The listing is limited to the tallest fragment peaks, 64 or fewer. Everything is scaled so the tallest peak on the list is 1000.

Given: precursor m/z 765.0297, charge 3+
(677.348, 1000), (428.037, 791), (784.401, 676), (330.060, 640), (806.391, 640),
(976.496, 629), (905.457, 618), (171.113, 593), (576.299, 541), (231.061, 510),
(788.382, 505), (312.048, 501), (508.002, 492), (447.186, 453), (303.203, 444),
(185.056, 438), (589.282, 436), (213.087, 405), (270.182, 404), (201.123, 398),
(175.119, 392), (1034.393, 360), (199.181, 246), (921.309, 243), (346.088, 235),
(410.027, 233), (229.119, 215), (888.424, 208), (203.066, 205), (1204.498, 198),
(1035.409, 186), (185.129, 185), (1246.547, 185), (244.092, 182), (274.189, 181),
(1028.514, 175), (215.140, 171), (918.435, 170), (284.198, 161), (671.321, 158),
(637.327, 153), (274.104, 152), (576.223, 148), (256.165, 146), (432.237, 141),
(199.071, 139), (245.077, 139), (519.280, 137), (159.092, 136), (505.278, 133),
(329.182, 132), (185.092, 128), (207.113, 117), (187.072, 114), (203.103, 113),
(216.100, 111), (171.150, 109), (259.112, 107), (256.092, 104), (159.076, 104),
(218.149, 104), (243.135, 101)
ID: DDDPSFDELVALAVETGSEGVK - 0.99
Modifications: none
Molecular formula: C98H153N23O40
Calculated monoisotopic mass: 2292.0645 Da
Error: +1.2 ppm
Matched intensity: 41%
Bond coverage: 12 of 21
Order not shown by the fragments: P4-E8, V10-A11, S18-E19, G20-K22
Fragment matches: 203.066 a2, 231.061 b2, 256.092 internal GSE-H2O, 256.165 internal ALA, 274.104 internal GSE, 284.198 internal LVA, 303.203 y3, 346.088 b3, 447.186 internal DPSF, 519.280 y5, 576.299 y6, 677.348 y7, 788.382 y8-H2O, 806.391 y8, 888.424 y9-NH3, 905.457 y9, 921.309 b8, 976.496 y10, 1034.393 b9, 1204.498 b11

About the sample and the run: The sample material stems from Klebsiella pneumoniae. Sample details: extract: phosphopeptide enrichment. The digestion used trypsin. The experiment used TripleTOF 5600 as its mass spectrometer.